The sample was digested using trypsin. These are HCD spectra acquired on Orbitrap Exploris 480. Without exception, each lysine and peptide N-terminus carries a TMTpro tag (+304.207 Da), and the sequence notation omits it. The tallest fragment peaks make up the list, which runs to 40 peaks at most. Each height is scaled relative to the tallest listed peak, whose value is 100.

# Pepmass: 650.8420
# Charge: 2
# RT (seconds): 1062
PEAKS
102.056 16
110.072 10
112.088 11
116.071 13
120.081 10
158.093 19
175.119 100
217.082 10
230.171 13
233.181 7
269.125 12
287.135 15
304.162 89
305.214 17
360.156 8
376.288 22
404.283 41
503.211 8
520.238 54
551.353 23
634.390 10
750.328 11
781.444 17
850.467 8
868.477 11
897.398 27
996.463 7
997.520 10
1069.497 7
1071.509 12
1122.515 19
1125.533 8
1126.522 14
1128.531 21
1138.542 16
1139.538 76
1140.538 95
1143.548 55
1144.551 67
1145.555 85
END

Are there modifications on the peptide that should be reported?
Modifications to report: none.

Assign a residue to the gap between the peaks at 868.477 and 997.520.
Difference 129.043, in line with glutamate (E) (residue mass 129.043).

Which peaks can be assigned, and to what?
y1 = 175.119; y2 = 304.162; y4 = 520.238; b1 = 404.283; y7 = 897.398; b2 = 551.353; a1 = 376.288; y1-NH3 = 158.093; intact tag = 305.214; b4 = 781.444; immonium E = 102.056; y2-NH3 = 287.135; b5 = 868.477; y6 = 750.328; immonium R-NH3 = 112.088; b3-H2O = 634.390; b6 = 997.520; internal ES = 217.082; immonium F = 120.081; b5-H2O = 850.467; y4-NH3 = 503.211

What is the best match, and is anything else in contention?
VFTESEER
Match confidence: near certain

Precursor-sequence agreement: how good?
Theoretical m/z 650.8388; mass error +4.8 ppm.

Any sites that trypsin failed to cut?
No site was missed.

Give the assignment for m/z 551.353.
The ion b2 gives the peak at m/z 551.353; it corresponds to the first 2 residues (VF), charge 1+.

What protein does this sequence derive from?
Phospholipase A-2-activating protein (Plaa, P27612), residues 296 to 303.